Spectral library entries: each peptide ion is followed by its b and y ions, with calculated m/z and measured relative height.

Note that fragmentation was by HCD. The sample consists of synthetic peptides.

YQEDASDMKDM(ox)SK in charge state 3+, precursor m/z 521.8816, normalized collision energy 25
-----
147.113  1 = y1
234.145  1 = y2
292.129  24 = b2
312.655  1 = y5++
378.175  18 = y6++
381.180  2 = y3
421.172  2 = b3
435.688  1 = y7++
479.204  2 = y8++
496.207  3 = y4
514.723  9 = y9++
536.199  2 = b4
572.236  11 = y10++
592.232  1 = b10++
607.236  1 = b5
624.302  2 = y5
636.758  100 = y11++
700.787  21 = y12++
755.343  1 = y6
809.295  3 = b7
870.370  1 = y7
957.402  1 = y8
1028.439  1 = y9
-----

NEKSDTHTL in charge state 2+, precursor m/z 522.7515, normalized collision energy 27
-----
132.102  24 = y1
233.150  35 = y2
244.093  35 = b2
370.208  8 = y3
372.188  4 = b3
401.209  32 = y7++
406.680  51 = b7++
457.204  100 = b8++
459.220  5 = b4
465.730  27 = y8++
471.256  30 = y4
574.247  36 = b5
586.283  8 = y5
673.315  61 = y6
675.294  9 = b6
801.410  64 = y7
812.353  32 = b7
930.453  6 = y8
-----

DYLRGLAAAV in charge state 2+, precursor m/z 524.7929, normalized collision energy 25
-----
118.086  43 = y1
189.123  59 = y2
260.160  9 = y3
279.098  6 = b2
331.198  5 = y4
359.698  1 = b6++
385.748  1 = y8++
392.182  1 = b3
395.216  9 = b7++
430.735  60 = b8++
466.253  46 = b9++
467.279  1 = y9++
501.303  1 = y6
548.283  4 = b4
605.304  1 = b5
657.404  4 = y7
718.388  14 = b6
770.488  9 = y8
789.425  30 = b7
860.462  100 = b8
931.500  77 = b9
-----

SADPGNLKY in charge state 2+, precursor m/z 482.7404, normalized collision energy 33
-----
159.076  86 = b2
182.081  20 = y1
274.103  35 = b3
310.176  24 = y2
346.192  34 = y6++
403.706  4 = y7++
423.260  7 = y3
537.303  5 = y4
542.221  1 = b6
594.325  17 = y5
655.305  3 = b7
691.377  100 = y6
806.404  17 = y7
877.441  2 = y8
-----